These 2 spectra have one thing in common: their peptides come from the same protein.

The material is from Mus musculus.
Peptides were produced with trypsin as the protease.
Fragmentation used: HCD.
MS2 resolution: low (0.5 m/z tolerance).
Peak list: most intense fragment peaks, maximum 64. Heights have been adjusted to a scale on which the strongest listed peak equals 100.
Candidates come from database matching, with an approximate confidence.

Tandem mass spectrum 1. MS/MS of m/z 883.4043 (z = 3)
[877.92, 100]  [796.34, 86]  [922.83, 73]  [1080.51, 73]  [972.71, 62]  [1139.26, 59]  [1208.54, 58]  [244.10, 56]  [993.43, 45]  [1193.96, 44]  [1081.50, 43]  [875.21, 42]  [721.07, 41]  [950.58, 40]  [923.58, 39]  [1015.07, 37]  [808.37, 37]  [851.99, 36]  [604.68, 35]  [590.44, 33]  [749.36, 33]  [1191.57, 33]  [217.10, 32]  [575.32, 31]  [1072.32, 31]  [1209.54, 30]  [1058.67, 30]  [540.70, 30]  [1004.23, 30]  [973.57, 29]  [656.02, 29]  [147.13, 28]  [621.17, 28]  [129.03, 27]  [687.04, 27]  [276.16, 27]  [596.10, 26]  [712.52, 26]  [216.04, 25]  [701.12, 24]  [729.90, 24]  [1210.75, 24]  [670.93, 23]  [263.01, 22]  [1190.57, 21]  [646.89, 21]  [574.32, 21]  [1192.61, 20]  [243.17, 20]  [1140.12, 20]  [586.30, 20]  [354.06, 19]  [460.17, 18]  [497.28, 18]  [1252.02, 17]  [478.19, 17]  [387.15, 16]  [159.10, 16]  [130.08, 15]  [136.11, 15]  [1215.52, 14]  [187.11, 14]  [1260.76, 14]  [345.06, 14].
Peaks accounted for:
mz,ion
129.03,y1-H2O
147.13,y1
159.10,immonium W
263.01,b2
276.16,y2
387.15,y3-H2O
478.19,a4
497.28,y8²⁺
540.70,y9²⁺
590.44,y5
604.68,b10²⁺ or y10²⁺
621.17,b5
721.07,y12²⁺ or b12²⁺
749.36,b6
796.34,y20³⁺
808.37,y6
950.58,y16²⁺
993.43,y8
1058.67,b18²⁺
1072.32,y18²⁺
1080.51,y9
1081.50,y9 M+1
1190.57,b10-H2O or y10-H2O
1193.96,y20²⁺
1208.54,y10 or b10
1252.02,b21²⁺
Putative peptide: FDGWDKVVFNTMQSGQW[Dioxidation]GKEEK
Match confidence: good, 90%

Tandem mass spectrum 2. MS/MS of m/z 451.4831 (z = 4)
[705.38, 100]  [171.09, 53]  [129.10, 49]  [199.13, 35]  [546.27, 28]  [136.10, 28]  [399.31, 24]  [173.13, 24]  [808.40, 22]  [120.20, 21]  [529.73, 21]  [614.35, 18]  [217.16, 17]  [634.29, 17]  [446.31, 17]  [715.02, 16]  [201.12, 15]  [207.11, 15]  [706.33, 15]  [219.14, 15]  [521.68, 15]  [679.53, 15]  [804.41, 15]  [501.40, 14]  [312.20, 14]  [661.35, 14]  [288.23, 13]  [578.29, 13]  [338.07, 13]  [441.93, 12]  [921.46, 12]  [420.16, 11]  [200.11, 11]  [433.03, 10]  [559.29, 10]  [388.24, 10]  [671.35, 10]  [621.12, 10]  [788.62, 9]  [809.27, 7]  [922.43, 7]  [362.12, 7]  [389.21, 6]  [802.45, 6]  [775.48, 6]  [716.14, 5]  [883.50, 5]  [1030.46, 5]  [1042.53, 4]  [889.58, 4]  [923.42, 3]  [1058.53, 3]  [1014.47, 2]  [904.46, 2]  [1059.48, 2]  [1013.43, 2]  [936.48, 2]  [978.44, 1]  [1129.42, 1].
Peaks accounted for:
mz,ion
120.20,immonium F
312.20,y2
399.31,y3
420.16,b11³⁺
441.93,b8²⁺
446.31,b4
529.73,y8²⁺
546.27,y4
559.29,y14³⁺
661.35,y5
679.53,y11²⁺
715.02,y12²⁺
788.62,y13²⁺
808.40,y6
809.27,y6 M+1
904.46,y7-NH3
921.46,y7
922.43,y7 M+1
1058.53,y8
1059.48,y8 M+1
Putative peptide: KVFANGQHLFDFSHR
Match confidence: firm, 99%

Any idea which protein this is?
Galectin-4 (Lgals4, Q8K419).

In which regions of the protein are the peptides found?
FDGWDKVVFNTMQSGQWGKEEK (68-89), KVFANGQHLFDFSHR (289-303).

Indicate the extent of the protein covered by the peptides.
That is 37 of 326 residues, so 11%.